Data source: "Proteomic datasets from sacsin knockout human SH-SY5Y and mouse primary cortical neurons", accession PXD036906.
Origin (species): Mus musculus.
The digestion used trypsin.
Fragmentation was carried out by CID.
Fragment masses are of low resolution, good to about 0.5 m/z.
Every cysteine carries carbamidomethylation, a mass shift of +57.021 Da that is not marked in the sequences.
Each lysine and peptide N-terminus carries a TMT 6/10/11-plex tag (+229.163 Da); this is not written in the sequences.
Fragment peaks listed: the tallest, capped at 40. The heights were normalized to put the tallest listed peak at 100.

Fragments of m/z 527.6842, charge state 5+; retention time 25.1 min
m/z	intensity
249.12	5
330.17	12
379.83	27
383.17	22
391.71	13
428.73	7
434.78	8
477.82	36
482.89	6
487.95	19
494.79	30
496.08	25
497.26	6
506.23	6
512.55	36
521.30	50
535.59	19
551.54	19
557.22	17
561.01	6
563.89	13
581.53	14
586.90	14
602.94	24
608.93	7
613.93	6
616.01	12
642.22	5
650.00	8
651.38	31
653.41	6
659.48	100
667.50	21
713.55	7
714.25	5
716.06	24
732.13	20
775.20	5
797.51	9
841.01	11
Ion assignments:
y(3) +AHR 383.17
y(4) +I 496.08
y(5)^2 +Y 330.17
y(8)^2 +APH 482.89
y(9)^2 +H 551.54
y(10)^2 +A 586.90
y(10)^3 391.71
y(11)^2 +E 651.38
y(11)^3 434.78
y(12)^2 +E 716.06
y(13)^2 +Y 797.51
y(14)^2 +S 841.01
y(14)^3 561.01
b(3)^2 +GNK 379.83
b(6)^2 +PVS 521.30
b(7)^2 +Y 602.94
b(8)^2 +E 667.50
b(9)^2 +E 732.13
b(12)^3 +AHA 581.53
b(5)^2 or y(12)^3 477.82
y(5) or b(14)^3 659.48
y(4) M+1 497.26
Interpretation: GNKPVSYEEAHAPHYIAHR
How sure: confident, 99%
Theoretical neutral mass: 2633.3868 Da
Matched intensity: 70%
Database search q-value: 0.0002
Protein match: Small ribosomal subunit protein uS3m (Mrps24, Q9CQV5)
Position in protein: 47-65
Protein's organism: Mus musculus
Observed mass: 2633.385 Da
Order taken from the database: G1-K3, P4-V5, P13-H14, A17-R19